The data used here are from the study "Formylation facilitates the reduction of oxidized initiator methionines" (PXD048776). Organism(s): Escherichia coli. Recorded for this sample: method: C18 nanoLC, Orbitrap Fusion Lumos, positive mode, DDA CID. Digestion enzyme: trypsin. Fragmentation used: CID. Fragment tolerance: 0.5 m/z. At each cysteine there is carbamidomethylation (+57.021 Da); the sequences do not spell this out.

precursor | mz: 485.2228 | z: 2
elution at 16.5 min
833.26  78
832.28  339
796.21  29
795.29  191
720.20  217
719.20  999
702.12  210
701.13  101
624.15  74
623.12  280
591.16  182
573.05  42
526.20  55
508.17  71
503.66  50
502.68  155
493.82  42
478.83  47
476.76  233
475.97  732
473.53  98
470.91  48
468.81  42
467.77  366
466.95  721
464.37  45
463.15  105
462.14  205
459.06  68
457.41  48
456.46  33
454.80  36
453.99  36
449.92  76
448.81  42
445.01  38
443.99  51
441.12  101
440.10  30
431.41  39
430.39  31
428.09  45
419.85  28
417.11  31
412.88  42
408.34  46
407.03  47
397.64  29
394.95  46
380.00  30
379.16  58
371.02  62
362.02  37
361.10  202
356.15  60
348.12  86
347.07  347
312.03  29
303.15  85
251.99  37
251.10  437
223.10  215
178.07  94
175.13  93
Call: HLQEN(+0.98)GDR
Confidence in the match: 0.98
Close rivals: none in contention
PTMs: deamidation on N5
Molecular formula: C38H60N14O16
Calculated mass: 968.4312 Da
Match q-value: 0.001
Source protein: Acetyl-coenzyme A synthetase (acs, Q8X5T5)
Position in protein: 85-92
Organism: Escherichia coli
Residues whose order the peaks leave open: G6-D7
Peak labels: 719.20 is y(6); 475.97 is precursor-H2O(2+); 251.10 is b(2); 347.07 is y(3); 832.28 is y(7); 623.12 is b(5); 720.20 is y(6) 13C; 223.10 is a(2); 702.12 is y(6)-NH3; 462.14 is y(4); 361.10 is b(3)-H2O; 795.29 is b(7); 591.16 is y(5); 701.13 is y(6)-H2O; 175.13 is y(1); 833.26 is y(7) 13C; 624.15 is b(5) 13C; 508.17 is b(4); 379.16 is b(3); 796.21 is b(7) 13C